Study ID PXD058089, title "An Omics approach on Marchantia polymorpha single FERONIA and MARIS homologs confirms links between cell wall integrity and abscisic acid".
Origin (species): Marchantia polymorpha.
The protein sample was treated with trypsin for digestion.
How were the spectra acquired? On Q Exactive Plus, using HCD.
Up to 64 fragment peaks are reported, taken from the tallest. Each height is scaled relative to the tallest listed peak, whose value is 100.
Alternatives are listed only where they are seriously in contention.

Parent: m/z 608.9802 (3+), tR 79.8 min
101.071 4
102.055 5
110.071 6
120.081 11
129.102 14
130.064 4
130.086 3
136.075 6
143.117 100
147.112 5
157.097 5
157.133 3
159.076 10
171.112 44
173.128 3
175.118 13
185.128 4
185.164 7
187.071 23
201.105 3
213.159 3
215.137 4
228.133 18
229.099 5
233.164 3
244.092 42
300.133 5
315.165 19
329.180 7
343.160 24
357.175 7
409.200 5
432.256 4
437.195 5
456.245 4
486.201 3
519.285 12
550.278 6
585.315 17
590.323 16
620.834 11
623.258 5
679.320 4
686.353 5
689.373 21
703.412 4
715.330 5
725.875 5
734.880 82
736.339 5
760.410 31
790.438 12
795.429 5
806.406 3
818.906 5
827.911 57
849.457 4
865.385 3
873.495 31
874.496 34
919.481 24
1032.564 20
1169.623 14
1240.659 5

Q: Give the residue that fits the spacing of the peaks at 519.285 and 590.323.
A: Measured gap 71.038 versus residue mass 71.037: a match to alanine (A).

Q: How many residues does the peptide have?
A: The peptide is 18 residues long.

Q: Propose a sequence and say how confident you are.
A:
- AVGEPMAHLESIASSAVR (99%)

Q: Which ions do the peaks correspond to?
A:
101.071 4 unassigned
102.055 5 immonium E
110.071 6 immonium H
120.081 11 unassigned
129.102 14 internal-VG-CO
130.064 4 unassigned
130.086 3 unassigned
136.075 6 unassigned
143.117 100 a2
147.112 5 unassigned
157.097 5 internal-VG
157.133 3 internal-IA-CO
159.076 10 internal-AS
171.112 44 b2
173.128 3 unassigned
175.118 13 y1
185.128 4 internal-IA
185.164 7 unassigned
187.071 23 internal-GE
201.105 3 internal-PM-CO
213.159 3 unassigned
215.137 4 unassigned
228.133 18 b3
229.099 5 internal-PM
233.164 3 unassigned
244.092 42 unassigned
300.133 5 unassigned
315.165 19 unassigned
329.180 7 a4
343.160 24 unassigned
357.175 7 b4
409.200 5 unassigned
432.256 4 y4
437.195 5 internal-PMAH
456.245 4 unassigned
486.201 3 unassigned
519.285 12 y5
550.278 6 internal-PMAHL
585.315 17 y11++
590.323 16 y6
620.834 11 y12++
623.258 5 unassigned
679.320 4 internal-PMAHLE
686.353 5 y13++
689.373 21 unassigned
703.412 4 y7
715.330 5 unassigned
725.875 5 y14-H2O++
734.880 82 y14++
736.339 5 unassigned
760.410 31 unassigned
790.438 12 y8
795.429 5 unassigned
806.406 3 unassigned
818.906 5 y16-H2O++
827.911 57 y16++
849.457 4 unassigned
865.385 3 unassigned
873.495 31 unassigned
874.496 34 unassigned
919.481 24 y9
1032.564 20 y10
1169.623 14 y11
1240.659 5 y12

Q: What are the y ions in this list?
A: y1, y4, y5, y6, y7, y8, y9, y10, y11, y12, y13, y14 and y16.

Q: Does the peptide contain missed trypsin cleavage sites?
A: No missed sites.

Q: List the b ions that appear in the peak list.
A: b2, b3 and b4.

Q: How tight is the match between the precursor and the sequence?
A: m/z (calc) = 608.9806; error = -0.7 ppm.